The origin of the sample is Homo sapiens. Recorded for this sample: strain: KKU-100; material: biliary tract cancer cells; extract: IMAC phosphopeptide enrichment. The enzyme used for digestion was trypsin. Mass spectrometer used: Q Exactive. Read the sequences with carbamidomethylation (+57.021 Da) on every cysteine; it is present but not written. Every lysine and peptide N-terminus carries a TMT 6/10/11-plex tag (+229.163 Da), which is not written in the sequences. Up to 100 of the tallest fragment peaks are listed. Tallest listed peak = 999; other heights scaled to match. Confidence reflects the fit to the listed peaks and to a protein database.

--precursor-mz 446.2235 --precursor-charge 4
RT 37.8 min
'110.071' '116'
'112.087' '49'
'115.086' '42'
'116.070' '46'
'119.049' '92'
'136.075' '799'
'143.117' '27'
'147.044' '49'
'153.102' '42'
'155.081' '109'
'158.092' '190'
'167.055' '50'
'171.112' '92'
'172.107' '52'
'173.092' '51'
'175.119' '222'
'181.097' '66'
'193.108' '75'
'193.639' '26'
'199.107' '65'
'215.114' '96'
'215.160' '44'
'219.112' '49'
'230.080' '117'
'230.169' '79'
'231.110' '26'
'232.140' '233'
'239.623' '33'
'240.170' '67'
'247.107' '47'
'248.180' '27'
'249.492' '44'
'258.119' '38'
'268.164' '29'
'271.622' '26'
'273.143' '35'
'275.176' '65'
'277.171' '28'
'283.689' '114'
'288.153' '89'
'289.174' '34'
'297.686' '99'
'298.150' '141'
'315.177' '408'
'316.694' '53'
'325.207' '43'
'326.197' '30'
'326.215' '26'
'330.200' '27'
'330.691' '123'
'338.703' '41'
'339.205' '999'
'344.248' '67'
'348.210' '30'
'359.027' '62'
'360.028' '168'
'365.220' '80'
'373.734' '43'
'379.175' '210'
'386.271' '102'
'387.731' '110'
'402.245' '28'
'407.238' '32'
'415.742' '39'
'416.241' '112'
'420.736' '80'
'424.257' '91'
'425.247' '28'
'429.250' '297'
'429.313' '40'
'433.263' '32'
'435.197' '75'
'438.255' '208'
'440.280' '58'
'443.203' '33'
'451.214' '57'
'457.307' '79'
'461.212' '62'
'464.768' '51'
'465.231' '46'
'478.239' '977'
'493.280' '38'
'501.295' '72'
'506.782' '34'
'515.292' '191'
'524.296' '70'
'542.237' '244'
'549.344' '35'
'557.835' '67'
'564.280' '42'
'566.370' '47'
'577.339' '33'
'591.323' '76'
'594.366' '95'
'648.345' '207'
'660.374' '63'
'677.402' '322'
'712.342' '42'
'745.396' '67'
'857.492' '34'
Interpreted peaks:
mz,ion
110.071,Imm-H
112.087,Imm-R-NH3
136.075,Imm-Y
143.117,internal GI-CO
155.081,internal PG
158.092,y1-NH3
171.112,internal GI
175.119,y1
181.097,internal PT-H2O
193.639,b1++
199.107,internal PT
215.114,y2-NH3
230.169,intact tag
232.140,y2
239.623,y4-CH4SO++
268.164,internal PGI
271.622,y4++
289.174,b3-NH3++
297.686,b3++
315.177,y3-CH4SO
339.205,b4-H3PO4++
379.175,y3
386.271,b1
387.731,b5-H3PO4++
429.313,a2
438.255,b6-H3PO4++
440.280,b2-NH3
457.307,b2
478.239,b6-H2O++
515.292,b8-H3PO4++
542.237,y4
564.280,b8++
566.370,a3
577.339,b3-NH3
591.323,y5-CH4SO
594.366,b3
648.345,y6-CH4SO
677.402,b4-H3PO4
712.342,y6
745.396,y7-CH4SO
Proposed peptides:
* RAHT(ph)PTPGIYM(ox)GR: 98%
Chemical formula: C71[13C]4H122N22[15N]O23PS | Intensity explained: 65% | Source protein: Transformer-2 protein homolog alpha (TRA2A, Q13595) | Residues: 199-211 | Species: Homo sapiens | Precursor neutral mass: 1780.865 Da | Stretches of unproven order: T4-P7